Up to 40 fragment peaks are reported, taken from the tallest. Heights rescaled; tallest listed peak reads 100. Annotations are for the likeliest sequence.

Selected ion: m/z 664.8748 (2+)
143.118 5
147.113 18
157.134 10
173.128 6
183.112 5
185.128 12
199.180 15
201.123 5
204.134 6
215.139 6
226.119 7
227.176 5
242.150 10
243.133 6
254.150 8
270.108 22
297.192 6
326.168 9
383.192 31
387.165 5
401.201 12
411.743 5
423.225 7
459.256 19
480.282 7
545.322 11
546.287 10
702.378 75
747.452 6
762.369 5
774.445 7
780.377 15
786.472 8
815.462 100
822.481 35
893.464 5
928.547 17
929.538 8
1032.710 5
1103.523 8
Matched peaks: 815.462 [y9], 702.378 [y8], 383.192 [b4-H2O], 270.108 [b3-H2O], 459.256 [y5], 147.113 [y1], 928.547 [y10], 199.180 [internal LI-CO], 401.201 [b4], 546.287 [y6], 173.128 [internal SL-CO], 204.134 [y2], 227.176 [internal LI], 201.123 [internal SL], 183.112 [internal SL-H2O]
Match: EASLILGVSPSAGK (prob. 0.99)
Modifications: none
Formula: C58H101N15O20
Calculated mass: 1327.7347 Da
Matched intensity: 62%
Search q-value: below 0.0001
Protein: DnaJ homolog subfamily C member 15 (Dnajc15, Q78YY6)
Residues: 94-107
Species: Mus musculus
Neutral mass: 1327.735 Da

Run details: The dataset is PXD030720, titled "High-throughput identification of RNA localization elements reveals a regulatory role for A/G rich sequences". Taxon: Mus musculus. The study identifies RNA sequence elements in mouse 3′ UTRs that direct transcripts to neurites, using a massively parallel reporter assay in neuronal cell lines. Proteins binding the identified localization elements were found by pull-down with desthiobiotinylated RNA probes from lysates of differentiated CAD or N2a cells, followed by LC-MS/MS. Sample conditions: material: RNA pull-down eluate from differentiated neuronal cell lysate; extract: desthiobiotinylated RNA affinity purification. The proteins underwent trypsin digestion. Which instrument? Q Exactive HF. Fragment peaks have been charge-reduced to 1+ wherever their charge could be determined.